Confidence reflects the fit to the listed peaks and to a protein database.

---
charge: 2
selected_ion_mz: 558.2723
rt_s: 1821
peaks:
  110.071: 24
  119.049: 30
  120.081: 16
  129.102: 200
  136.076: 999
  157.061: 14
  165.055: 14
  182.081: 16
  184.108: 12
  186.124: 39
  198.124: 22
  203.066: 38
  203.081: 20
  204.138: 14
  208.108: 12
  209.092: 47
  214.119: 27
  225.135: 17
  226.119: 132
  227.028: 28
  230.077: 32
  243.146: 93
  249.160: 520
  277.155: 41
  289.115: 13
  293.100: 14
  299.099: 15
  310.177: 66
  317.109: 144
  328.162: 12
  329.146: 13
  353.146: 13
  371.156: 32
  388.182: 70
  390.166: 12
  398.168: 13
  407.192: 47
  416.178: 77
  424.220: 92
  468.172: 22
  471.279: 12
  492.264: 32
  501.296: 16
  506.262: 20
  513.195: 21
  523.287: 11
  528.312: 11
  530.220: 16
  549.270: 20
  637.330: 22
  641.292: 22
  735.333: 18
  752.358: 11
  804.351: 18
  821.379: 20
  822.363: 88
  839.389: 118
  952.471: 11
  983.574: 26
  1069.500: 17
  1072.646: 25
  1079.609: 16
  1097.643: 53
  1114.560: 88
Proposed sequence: YISDNVNKY (confidence 99%)
Elemental formula: C50H74N12O17 | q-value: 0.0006 | Protein match: Hypoxia-inducible factor 1-alpha (HIF1A, Q16665) | Species: Homo sapiens | Observed mass: 1114.530 Da | Order not fixed by the main ion series: none
Ion assignments:
mz,ion
182.081,y1
310.177,y2
424.220,y3
523.287,y4
637.330,y5
752.358,y6
839.389,y7
952.471,y8
277.155,b2
407.192,y3-NH3
506.262,y4-NH3
735.333,y6-NH3
821.379,y7-H2O
822.363,y7-NH3
249.160,a2
549.270,p-H2O^2
186.124,internal NV-CO
203.066,internal SD
214.119,internal NV
230.077,internal DN
243.146,internal NK
299.099,internal SDN-H2O
317.109,internal SDN
328.162,internal NVN
329.146,internal DNV
416.178,internal SDNV
136.076,imm Y

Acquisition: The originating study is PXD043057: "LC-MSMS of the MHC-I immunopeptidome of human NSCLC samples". The sample is from Homo sapiens. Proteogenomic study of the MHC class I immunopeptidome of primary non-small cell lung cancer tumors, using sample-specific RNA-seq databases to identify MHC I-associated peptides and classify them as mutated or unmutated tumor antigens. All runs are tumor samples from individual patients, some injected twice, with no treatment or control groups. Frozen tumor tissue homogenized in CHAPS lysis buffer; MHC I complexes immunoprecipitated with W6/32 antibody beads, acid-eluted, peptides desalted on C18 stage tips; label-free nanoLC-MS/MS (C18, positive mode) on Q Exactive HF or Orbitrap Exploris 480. These are peptides measured without any protease digest.